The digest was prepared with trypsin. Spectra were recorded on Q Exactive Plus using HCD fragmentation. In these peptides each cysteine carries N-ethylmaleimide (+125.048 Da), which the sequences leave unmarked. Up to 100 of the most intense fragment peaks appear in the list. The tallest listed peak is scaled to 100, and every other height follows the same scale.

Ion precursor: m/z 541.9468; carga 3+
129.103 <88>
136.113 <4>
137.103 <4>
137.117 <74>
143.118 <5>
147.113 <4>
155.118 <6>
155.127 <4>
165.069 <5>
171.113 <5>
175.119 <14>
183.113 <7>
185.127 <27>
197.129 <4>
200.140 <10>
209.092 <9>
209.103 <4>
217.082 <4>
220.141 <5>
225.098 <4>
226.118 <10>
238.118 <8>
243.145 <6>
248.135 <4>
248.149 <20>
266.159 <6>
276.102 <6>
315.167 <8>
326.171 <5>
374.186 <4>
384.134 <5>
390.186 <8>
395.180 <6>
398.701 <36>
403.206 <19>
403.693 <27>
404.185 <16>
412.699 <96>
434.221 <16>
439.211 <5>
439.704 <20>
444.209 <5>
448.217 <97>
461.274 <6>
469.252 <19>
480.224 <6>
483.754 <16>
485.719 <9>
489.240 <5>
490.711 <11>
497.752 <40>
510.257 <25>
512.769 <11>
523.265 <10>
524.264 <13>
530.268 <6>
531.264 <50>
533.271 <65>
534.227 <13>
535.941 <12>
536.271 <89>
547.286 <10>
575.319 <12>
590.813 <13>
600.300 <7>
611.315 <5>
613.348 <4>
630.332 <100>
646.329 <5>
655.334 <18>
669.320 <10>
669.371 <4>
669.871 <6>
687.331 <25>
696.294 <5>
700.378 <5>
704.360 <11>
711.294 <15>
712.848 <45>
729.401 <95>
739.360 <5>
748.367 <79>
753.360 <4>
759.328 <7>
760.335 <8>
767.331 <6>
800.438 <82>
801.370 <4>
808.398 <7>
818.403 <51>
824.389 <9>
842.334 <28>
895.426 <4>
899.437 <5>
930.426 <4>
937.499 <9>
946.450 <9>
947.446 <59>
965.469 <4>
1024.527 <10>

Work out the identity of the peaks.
{"y1": 175.119, "y3": 403.206, "y4": 531.264, "y5": 630.332, "y6": 729.401, "y7": 800.438, "y8": 937.499, "y8²⁺": 469.252, "y9": 1024.527, "y9²⁺": 512.769, "y11²⁺": 590.813, "y12²⁺": 655.334, "y13²⁺": 712.848, "y14²⁺": 748.367, "b2": 200.140, "b3": 315.167, "b4": 444.209, "b6": 600.300, "b7": 687.331, "b8": 824.389, "b8²⁺": 412.699, "b9": 895.426, "b9²⁺": 448.217, "b10²⁺": 497.752, "b11²⁺": 547.286, "b12²⁺": 611.315, "y12-H2O²⁺": 646.329, "y14-H2O²⁺": 739.360, "b2-NH3": 183.113, "b7-H2O": 669.320, "b8-H2O²⁺": 403.693, "b8-NH3²⁺": 404.185, "b9-H2O²⁺": 439.211, "b9-NH3²⁺": 439.704, "b10-NH3²⁺": 489.240, "prec-H2O³⁺": 535.941, "prec-NH3³⁺": 536.271, "int(AV-CO)": 143.118, "int(AV)": 171.113, "int(HA)": 209.103, "int(SH)": 225.098}

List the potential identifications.
KADEGVSHAVVQNNR
P(correct): 99%

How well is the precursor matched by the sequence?
The mass error is +3.7 ppm, as the calculated m/z is 541.9448.

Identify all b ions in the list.
b2, b3, b4, b6, b7, b8, b9, b10, b11 and b12.

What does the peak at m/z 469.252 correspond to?
What appears at m/z 469.252 is y8²⁺, namely the last 8 residues (HAVVQNNR), charge 2+.